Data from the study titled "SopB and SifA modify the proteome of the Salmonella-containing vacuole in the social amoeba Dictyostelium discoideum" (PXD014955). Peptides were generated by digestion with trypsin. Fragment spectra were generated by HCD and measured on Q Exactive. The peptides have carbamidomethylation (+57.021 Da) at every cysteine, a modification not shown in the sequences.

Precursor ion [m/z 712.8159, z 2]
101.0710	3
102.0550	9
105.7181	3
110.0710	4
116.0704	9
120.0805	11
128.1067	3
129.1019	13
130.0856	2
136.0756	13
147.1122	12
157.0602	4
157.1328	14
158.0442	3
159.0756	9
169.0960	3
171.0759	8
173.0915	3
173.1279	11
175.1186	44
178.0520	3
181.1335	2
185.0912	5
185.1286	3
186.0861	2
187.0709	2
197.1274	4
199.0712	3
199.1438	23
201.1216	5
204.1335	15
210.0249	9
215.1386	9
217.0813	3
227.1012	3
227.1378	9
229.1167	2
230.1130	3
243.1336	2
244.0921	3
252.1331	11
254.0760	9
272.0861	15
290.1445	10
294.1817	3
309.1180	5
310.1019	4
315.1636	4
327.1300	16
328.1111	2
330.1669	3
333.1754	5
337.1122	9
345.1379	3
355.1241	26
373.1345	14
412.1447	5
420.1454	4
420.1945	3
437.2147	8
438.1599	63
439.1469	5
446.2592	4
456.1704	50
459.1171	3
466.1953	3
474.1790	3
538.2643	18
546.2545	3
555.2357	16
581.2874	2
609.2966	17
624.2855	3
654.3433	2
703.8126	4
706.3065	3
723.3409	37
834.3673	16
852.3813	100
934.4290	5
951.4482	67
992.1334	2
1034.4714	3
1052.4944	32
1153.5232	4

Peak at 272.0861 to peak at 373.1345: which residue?
Observed difference: 101.0484. Matching residue: threonine (T). Residue mass: 101.0477.

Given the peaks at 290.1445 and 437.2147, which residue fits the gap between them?
Spacing 147.0702 -> phenylalanine (F), residue mass 147.0684.

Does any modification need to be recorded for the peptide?
Yes. Mods: formylation on the N-terminus.

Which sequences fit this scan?
* [Formyl]-ENTTVENATFDR (90%)

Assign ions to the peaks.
{"102.0550": "imm E", "120.0805": "imm F", "158.0442": "b1", "173.0915": "int AT", "173.1279": "int TV-CO", "175.1186": "y1", "186.0861": "int NA", "201.1216": "int TV", "229.1167": "int VE", "244.0921": "a2", "254.0760": "b2-H2O", "272.0861": "b2", "290.1445": "y2", "330.1669": "int TVE", "345.1379": "a3", "355.1241": "b3-H2O", "373.1345": "b3", "437.2147": "y3", "456.1704": "b4-H2O", "474.1790": "b4", "538.2643": "y4", "555.2357": "b5-H2O", "609.2966": "y5", "703.8126": "precursor-H2O 2+", "706.3065": "y6-NH3", "723.3409": "y6", "834.3673": "y7-H2O", "852.3813": "y7", "934.4290": "y8-NH3", "951.4482": "y8", "1052.4944": "y9"}

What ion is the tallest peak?
Assignment for m/z 852.3813: y7, i.e. the last 7 residues (ENATFDR), charge 1+.

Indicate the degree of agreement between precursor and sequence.
Theoretical m/z = 712.8181, thus error = -3.0 ppm.